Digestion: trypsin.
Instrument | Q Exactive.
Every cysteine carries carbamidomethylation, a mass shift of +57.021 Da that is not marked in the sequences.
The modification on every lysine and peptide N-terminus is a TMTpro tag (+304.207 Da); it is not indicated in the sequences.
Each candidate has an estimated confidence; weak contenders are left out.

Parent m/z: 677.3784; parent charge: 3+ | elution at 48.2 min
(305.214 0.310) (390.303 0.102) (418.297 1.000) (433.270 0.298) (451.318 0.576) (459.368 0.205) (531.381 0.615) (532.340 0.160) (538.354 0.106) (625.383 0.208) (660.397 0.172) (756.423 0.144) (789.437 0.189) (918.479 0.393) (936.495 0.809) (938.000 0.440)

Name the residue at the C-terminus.
K, that is, lysine.

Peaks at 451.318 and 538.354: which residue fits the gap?
The difference is 87.036, which corresponds to serine (S), residue mass 87.032.

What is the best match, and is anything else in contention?
  QVQEEISRMSSK (99%)

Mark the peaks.
305.214 [tag ion], 433.270 [b1], 451.318 [y1], 532.340 [b2], 538.354 [y2], 625.383 [y3], 660.397 [b3], 756.423 [y4], 789.437 [b4], 918.479 [b5]

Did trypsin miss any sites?
Total missed: 1 (after R8).

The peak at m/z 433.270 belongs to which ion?
Peak m/z 433.270 -> b1: the first residue (Q), charge 1+.

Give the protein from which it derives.
Nucleoporin p58/p45 (NUP58, Q9BVL2), residues 267 to 278.